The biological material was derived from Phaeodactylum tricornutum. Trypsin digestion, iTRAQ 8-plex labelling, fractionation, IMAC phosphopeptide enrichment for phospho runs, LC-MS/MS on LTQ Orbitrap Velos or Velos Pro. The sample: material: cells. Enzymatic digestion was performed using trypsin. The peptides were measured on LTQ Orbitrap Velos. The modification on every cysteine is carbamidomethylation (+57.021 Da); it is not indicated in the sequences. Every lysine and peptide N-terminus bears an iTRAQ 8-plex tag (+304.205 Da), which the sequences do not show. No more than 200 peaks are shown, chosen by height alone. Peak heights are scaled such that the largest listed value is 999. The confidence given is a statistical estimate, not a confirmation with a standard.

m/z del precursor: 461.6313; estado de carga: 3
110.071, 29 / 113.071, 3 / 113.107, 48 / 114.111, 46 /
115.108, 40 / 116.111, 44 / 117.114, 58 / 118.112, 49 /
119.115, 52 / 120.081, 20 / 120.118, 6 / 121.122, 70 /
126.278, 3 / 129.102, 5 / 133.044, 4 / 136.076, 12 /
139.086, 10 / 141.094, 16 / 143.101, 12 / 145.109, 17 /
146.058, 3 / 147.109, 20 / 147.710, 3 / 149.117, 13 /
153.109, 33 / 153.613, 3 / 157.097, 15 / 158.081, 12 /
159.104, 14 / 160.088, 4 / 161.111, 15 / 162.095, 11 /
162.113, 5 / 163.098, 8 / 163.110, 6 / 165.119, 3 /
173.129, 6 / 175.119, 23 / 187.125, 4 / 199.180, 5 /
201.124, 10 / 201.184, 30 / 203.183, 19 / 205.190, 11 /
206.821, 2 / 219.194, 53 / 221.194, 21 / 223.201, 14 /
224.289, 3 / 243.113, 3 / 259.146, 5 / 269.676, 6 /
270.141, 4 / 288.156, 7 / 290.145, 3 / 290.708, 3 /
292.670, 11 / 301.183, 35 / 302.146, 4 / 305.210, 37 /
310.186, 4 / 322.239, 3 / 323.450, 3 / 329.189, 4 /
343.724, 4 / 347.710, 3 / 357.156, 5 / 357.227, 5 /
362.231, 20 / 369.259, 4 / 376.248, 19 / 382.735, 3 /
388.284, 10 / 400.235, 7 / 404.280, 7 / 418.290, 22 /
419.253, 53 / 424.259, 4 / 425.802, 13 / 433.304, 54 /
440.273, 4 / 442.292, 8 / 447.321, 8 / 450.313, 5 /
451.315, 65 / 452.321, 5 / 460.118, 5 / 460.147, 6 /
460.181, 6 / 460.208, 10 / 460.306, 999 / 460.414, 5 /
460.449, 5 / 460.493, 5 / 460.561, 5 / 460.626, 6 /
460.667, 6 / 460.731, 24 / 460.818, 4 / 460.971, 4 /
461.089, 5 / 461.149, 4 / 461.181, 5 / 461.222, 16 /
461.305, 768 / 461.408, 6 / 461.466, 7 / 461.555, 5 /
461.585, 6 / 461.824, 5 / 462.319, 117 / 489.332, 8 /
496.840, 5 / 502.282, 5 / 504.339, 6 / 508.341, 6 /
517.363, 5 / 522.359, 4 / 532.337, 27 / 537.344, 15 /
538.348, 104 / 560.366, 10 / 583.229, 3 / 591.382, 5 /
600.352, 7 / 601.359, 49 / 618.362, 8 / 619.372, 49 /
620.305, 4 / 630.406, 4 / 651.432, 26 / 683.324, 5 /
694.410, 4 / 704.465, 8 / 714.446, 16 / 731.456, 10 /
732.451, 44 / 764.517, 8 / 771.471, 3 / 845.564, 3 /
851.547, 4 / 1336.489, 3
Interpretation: NISLISK (almost certain)
Mods: only the fixed ones | Formula: C48[13C]14H111N15[15N]2O17 | Theoretical neutral mass: 1381.8754 Da | Error: -2.4 ppm | Intensity explained: 25% | Source protein: Uncharacterized protein (PHATRDRAFT_45848, B7FYW7) | Protein's organism: Phaeodactylum tricornutum | Precursor neutral mass: 1381.872 Da
Interpreted peaks: reporter (113.11) | reporter (114.11) | reporter (115.11) | reporter (116.11) | reporter (117.11) | reporter (118.11) | reporter (119.12) | reporter (120.12) | reporter (121.12) | y2^2 (269.68) | tag ion (305.21) | b1 (419.25) | y1-H2O (433.30) | y1 (451.32) | y1 iso1 (452.32) | a2 (504.34) | b2 (532.34) | y2 (538.35) | b3-H2O (601.36) | b3 (619.37) | y3 (651.43) | b4-H2O (714.45) | b4 (732.45) | y4 (764.52) | y5 (851.55)